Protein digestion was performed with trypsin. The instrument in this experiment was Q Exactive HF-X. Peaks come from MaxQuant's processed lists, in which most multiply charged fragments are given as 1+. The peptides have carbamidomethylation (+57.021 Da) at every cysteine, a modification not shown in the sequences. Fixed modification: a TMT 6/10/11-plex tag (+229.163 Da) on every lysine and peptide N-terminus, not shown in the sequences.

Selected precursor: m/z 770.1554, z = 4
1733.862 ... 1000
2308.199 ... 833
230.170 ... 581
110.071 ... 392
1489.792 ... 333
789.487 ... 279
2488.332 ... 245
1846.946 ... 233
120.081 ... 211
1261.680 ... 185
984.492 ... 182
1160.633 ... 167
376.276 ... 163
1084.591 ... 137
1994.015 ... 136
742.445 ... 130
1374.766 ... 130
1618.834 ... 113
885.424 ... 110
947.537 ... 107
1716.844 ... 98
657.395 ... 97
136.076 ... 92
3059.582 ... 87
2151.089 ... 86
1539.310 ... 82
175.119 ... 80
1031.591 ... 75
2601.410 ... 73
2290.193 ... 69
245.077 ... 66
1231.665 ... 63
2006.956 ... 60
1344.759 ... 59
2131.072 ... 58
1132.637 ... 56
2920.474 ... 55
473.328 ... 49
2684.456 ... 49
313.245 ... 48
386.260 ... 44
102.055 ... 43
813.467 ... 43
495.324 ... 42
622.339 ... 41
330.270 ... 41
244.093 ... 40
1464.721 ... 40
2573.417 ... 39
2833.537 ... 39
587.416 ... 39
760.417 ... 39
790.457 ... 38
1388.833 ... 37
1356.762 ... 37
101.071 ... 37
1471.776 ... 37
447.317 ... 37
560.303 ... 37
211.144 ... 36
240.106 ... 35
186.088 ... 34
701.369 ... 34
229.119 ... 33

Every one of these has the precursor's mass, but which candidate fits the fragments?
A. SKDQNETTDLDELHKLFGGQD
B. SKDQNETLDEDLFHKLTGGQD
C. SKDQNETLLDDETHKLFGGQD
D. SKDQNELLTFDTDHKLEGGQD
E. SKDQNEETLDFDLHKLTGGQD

B, i.e. SKDQNETLDEDLFHKLTGGQD. Looking at matched b and y ions, we get 4 for A, 17 for B, 7 for C, 4 for D and 10 for E.

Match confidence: very high, 99%
Annotated peaks: 101.07 -> imm(Q); 102.06 -> imm(E); 110.07 -> imm(H); 120.08 -> imm(F); 186.09 -> internal GQ; 229.12 -> internal LD; 230.17 -> intact tag; 244.09 -> y2-H2O; 245.08 -> y2-NH3; 495.32 -> internal HK; 622.34 -> b7-H2O++; 789.49 -> b3; 947.54 -> y7; 1031.59 -> b5; 1084.59 -> y8; 1132.64 -> a6; 1160.63 -> b6; 1231.67 -> y9; 1261.68 -> b7; 1344.76 -> y10; 1356.76 -> b8-H2O; 1374.77 -> b8; 1471.78 -> b9-H2O; 1489.79 -> b9; 1539.31 -> precursor++; 1618.83 -> b10; 1716.84 -> b11-NH3; 1733.86 -> b11; 1846.95 -> b12; 1994.02 -> b13; 2131.07 -> b14; 2488.33 -> b15; 2573.42 -> a16; 2601.41 -> b16; 2684.46 -> b17-H2O